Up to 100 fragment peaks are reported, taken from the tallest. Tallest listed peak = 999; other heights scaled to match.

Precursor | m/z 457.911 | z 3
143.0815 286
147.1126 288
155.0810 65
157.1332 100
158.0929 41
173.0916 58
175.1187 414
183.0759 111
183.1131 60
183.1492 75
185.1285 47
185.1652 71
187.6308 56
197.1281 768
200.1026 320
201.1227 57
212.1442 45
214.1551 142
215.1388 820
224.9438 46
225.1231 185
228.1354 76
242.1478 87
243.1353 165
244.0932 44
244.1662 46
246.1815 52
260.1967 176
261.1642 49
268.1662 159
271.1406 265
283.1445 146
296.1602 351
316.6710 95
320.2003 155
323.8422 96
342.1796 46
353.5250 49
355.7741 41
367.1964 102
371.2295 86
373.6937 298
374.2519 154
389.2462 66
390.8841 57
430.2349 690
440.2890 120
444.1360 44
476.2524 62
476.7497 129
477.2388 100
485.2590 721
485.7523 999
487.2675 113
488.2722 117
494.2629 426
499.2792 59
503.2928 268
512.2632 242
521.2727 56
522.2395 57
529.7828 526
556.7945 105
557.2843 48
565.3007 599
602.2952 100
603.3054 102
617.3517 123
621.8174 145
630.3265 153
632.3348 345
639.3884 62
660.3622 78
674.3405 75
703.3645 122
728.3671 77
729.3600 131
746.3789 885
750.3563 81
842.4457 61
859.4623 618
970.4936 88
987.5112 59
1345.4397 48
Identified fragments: 175.1187 y1; 374.2519 y3; 187.6308 y3 2+; 503.2928 y4; 632.3348 y5; 316.6710 y5 2+; 746.3789 y6; 373.6937 y6 2+; 859.4623 y7; 430.2349 y7 2+; 494.2629 y8 2+; 529.7828 y9 2+; 353.5250 y9 3+; 565.3007 y10 2+; 243.1353 b2; 158.0929 y1-NH3; 728.3671 y6-H2O; 970.4936 y8-NH3; 485.2590 y8-H2O 2+; 485.7523 y8-NH3 2+; 521.2727 y9-NH3 2+; 225.1231 b2-H2O; 296.1602 b3-H2O; 367.1964 b4-H2O; 215.1388 a2; 143.0815 int. AA; 157.1332 int. LA-CO; 185.1285 int. LA; 200.1026 int. AQ; 214.1551 int. QL-CO; 228.1354 int. LN; 242.1478 int. QL; 244.0932 int. NE; 271.1406 int. AAQ
Match: ELAAQLNEEAKR - firm
PTMs: none; Explained intensity: 66%; Bond coverage: 9 of 11; Neutral mass: 1370.711 Da; Residues the ladder does not order: E1-L2, A10-K11

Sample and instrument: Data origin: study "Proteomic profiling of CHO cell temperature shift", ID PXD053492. Sample organism: Cricetulus griseus. Sample details: strain: CHO-K1 (monoclonal antibody producing); material: cells; medium: SFM-II; treatment: 37 °C (no shift). The peptides result from digestion with trypsin. Precursors were fragmented using HCD; instrument: Orbitrap Eclipse.